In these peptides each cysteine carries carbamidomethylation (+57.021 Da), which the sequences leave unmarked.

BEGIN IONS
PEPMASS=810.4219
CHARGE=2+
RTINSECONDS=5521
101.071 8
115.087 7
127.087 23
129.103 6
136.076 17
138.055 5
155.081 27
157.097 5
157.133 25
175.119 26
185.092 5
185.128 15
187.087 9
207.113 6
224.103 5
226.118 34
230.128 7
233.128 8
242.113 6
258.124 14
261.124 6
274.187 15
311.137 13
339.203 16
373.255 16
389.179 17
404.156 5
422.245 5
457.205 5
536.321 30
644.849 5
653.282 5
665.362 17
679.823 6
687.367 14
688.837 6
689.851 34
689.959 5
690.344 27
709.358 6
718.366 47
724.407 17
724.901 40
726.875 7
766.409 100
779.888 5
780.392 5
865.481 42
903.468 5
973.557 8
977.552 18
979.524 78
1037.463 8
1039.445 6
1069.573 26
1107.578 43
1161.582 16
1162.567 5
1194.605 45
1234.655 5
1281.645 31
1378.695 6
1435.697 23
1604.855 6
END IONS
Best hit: ALGPSSQNVTEYVVR - almost certain, 99%
Formula: C70H114N20O24; Precursor mass error: -1.4 ppm; Intensity explained: 62%; Protein: General transcription factor IIF subunit 1 (GTF2F1, P35269); Protein positions: 3-17; Precursor neutral mass: 1618.829 Da
Fragment ions:
- 766.409: y6
- 979.524: y8
- 718.366: y13++
- 1194.605: y10
- 1107.578: y9
- 865.481: y7
- 689.851: y12++
- 1281.645: y11
- 536.321: y4
- 155.081: internal GP
- 175.119: y1
- 157.133: a2
- 127.087: internal GP-CO
- 136.076: immonium Y
- 665.362: y5
- 373.255: y3
- 339.203: b4
- 274.187: y2
- 185.128: b2
- 101.071: immonium Q
- 242.113: internal GPS
- 709.358: y13-H2O++
- 1378.695: y12
- 224.103: internal GPS-H2O
- 185.092: internal PS
- 157.097: internal PS-CO

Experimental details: Species sampled: Homo sapiens. The sample: material: cultured cells; method: SILAC triplex (light, medium, heavy), Q Exactive HCD DDA; mixed cell types: embryonic stem cells, embryonic stem cell-derived MSC, bone marrow-derived MSC; extract: cytosolic protein fraction; fraction: 6. For these spectra the fragmentation method was HCD.